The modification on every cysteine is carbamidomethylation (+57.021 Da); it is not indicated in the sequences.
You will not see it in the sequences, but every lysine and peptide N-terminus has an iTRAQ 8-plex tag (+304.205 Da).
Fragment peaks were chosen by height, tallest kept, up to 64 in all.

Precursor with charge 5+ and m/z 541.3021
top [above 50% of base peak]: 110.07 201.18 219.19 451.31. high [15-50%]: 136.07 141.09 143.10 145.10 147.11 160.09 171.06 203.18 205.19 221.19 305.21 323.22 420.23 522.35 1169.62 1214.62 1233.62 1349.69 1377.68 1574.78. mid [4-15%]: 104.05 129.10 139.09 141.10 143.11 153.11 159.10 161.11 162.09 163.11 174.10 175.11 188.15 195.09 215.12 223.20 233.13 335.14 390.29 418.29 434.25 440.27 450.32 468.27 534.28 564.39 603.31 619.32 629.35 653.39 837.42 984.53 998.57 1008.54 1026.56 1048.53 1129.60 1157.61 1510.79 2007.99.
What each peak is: 104.05 (imm. M), 110.07 (imm. H), 305.21 (whole tag), 390.29 (a(1)+), 418.29 (b(1)+), 451.31 (y(1)+), 564.39 (y(2)+), 837.42 (b(13)++), 984.53 (b(6)-CH4SO+), 1048.53 (b(6)+), 1169.62 (b(8)-CH4SO+), 1233.62 (b(8)+), 1574.78 (b(12)+), 2007.99 (b(17)-H2O+)
Sequence: IM(ox)RPDDANVAGNVHGGTILK
Match probability: 90%
Mods: oxidation on M2
Formula: C102[13C]14H196N34[15N]2O35S
Intensity explained: 25%
Bond coverage: 7 of 19
Protein match: Cytosolic acyl coenzyme A thioester hydrolase (Acot7, Q91V12)
Protein positions: 60-79
Protein's organism: Mus musculus
Order taken from the database: M2-D6, A7-N8, V9-N12, H14-I18

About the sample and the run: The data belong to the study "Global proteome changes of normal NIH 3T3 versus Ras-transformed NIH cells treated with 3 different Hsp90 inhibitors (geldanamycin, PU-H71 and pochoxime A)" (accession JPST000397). Material from Mus musculus was analysed. Experimental condition: material: cultured fibroblast cells; time: 24 h treatment; medium: DMEM with 10% fetal bovine serum; mixed in run: normal NIH-3T3 and Ras-transformed NIH-3T3 cells treated with vehicle (DMSO), geldanamycin, PU-H71 or pochoxime A. Proteins were proteolysed with trypsin. MS used: TripleTOF 5600.